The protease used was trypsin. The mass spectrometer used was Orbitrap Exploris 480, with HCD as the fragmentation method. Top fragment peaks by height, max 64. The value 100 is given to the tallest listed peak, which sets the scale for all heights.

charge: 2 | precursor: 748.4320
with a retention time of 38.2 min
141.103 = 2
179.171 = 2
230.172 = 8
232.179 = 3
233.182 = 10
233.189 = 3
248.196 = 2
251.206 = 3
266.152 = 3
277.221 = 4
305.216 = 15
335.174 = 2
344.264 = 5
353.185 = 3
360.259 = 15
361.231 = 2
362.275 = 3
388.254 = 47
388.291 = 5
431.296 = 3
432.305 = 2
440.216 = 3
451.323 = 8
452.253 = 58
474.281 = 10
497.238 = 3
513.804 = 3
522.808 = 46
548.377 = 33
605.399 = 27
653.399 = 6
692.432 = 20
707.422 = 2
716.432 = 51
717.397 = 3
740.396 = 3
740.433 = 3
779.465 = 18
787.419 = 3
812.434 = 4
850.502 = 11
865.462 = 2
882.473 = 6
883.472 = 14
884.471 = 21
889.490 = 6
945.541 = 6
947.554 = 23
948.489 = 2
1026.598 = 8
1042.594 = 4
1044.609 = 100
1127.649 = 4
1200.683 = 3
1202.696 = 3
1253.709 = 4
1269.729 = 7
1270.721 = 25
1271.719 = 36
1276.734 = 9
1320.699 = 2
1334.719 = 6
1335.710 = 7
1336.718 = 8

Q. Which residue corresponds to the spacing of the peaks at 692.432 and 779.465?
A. The spacing of 87.033 matches serine (S), whose residue mass is 87.032.

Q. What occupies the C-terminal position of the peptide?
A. Lysine, K.

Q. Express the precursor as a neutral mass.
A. First m/z − 1.00728, then × 2: 1494.849 Da.

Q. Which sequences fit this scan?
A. [TMTpro]-M[Oxidation]PPASSGPK[TMTpro]
Probability correct: 0.99
Runners-up: n/a

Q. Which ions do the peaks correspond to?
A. 266.15: int PPA, 305.22: cleaved tag, 353.19: int PPAS, 440.22: int PPASS, 451.32: y1, 452.25: b1, 474.28: y7^2, 497.24: int PPASSG, 513.80: y8-H2O^2, 522.81: y8^2, 548.38: y2, 605.40: y3, 653.40: b4-CH4SO, 692.43: y4, 716.43: p-CH4SO^2, 717.40: b4, 740.43: b5-CH4SO, 779.47: y5, 850.50: y6, 947.55: y7, 948.49: b7, 1026.60: y8-H2O, 1044.61: y8

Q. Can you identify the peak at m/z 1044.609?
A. mz=1044.609; ion=y8; description=the last 8 residues (PPASSGPK), charge 1+

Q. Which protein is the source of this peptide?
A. Protein piccolo (Pclo, Q9QYX7), residues 1063 to 1071.

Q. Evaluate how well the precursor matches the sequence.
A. Calculated m/z 748.4253 implies an error of +8.9 ppm.